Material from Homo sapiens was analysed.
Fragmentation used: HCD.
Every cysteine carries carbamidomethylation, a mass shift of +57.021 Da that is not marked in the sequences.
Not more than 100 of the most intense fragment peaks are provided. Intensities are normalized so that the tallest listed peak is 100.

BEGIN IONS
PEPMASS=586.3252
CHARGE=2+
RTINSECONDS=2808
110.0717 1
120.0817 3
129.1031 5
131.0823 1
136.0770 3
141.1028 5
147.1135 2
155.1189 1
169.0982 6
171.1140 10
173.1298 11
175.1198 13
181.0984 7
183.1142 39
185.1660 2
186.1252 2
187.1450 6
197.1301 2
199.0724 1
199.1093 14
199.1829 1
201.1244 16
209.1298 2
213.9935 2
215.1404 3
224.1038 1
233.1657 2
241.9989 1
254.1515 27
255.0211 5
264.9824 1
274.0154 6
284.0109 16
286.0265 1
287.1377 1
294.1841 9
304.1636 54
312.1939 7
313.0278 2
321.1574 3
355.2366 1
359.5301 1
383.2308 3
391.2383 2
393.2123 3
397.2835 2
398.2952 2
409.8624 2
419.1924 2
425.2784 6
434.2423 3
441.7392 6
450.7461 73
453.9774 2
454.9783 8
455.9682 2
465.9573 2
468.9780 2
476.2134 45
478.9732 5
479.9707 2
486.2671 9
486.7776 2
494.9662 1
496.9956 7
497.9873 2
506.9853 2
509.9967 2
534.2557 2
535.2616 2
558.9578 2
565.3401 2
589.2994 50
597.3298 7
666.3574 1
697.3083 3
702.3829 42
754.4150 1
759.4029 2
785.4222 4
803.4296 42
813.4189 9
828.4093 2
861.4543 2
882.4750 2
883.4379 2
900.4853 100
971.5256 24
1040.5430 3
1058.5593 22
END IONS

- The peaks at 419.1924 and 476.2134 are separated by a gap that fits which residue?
  Difference 57.0210, in line with glycine (G) (residue mass 57.0215).

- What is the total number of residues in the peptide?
  Residues: 11.

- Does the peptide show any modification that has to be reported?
  No, none to report.

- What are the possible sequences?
  LSAPTLLGDER
Reliability: 99%

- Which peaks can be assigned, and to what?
  141.1028 internal AP-CO
169.0982 internal AP
171.1140 internal LG
173.1298 a2
175.1198 y1
181.0984 internal PT-H2O
183.1142 b2-H2O
187.1450 internal TL-CO
197.1301 internal TL-H2O
199.1093 internal PT
201.1244 b2
215.1404 internal TL
254.1515 b3-H2O
287.1377 y2-NH3
294.1841 internal PTL-H2O
304.1636 y2
312.1939 internal PTL
383.2308 internal APTL
393.2123 y7-H2O++
419.1924 y3
425.2784 internal PTLL
441.7392 y8-H2O++
450.7461 y8++
476.2134 y4
486.2671 y9++
565.3401 b6-H2O
589.2994 y5
597.3298 internal PTLLGD
702.3829 y6
785.4222 y7-H2O
803.4296 y7
882.4750 y8-H2O
900.4853 y8
971.5256 y9
1040.5430 y10-H2O
1058.5593 y10

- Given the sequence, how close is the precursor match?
  Using the theoretical m/z of 586.3195, one obtains an error of +9.7 ppm.

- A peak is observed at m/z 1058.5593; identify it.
  For m/z 1058.5593, the assignment is y10: the last 10 residues (SAPTLLGDER), charge 1+.

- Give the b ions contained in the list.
  b2.